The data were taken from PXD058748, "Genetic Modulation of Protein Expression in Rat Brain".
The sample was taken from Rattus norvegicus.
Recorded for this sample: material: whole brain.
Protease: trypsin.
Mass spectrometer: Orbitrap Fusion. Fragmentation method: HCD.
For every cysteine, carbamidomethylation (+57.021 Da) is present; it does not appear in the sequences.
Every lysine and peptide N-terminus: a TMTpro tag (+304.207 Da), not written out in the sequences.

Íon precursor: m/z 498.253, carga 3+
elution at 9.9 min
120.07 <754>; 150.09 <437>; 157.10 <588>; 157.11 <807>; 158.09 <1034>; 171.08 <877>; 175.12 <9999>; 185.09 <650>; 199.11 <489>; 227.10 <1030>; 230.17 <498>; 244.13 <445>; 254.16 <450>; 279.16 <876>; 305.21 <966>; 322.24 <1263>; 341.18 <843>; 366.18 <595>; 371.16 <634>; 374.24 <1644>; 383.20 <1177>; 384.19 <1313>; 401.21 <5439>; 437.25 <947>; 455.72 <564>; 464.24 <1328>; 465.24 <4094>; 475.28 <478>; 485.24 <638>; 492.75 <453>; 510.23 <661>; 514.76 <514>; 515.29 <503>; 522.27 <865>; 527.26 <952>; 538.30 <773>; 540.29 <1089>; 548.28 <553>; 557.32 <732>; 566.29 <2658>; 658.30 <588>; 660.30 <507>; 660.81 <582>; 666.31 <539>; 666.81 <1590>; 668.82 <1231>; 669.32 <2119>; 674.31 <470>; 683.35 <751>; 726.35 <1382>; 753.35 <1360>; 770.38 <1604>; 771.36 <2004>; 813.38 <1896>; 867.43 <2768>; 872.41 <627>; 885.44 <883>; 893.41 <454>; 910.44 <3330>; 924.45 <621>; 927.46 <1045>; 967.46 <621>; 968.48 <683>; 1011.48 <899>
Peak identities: y1 (175.12), y3 (401.21), y4 (557.32), y4(2+) (279.16), y8 (927.46), y8(2+) (464.24), y9(2+) (514.76), b1 (465.24), b2 (566.29), y1-H2O (157.11), y1-NH3 (158.09), y3-H2O (383.20), y3-NH3 (384.19), y4-NH3 (540.29), y6-NH3 (726.35), y7-NH3 (813.38), y8-NH3 (910.44), y8-NH3(2+) (455.72), y9-NH3 (1011.48), b2-H2O (548.28), a1 (437.25), a2 (538.30), internal PS-CO (157.10), internal PS (185.09), internal TP (199.11), internal PE (227.10), internal RP (254.16), internal PSGE (371.16), internal PSGER (527.26), intact tag (305.21)
Proposed sequence: CTPSGERPER 0.99
Chemical formula: C54[13C]7H102N18[15N]2O21S
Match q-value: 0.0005
Species: Rattus norvegicus
Stretches of unproven order: P3-E6, P8-E9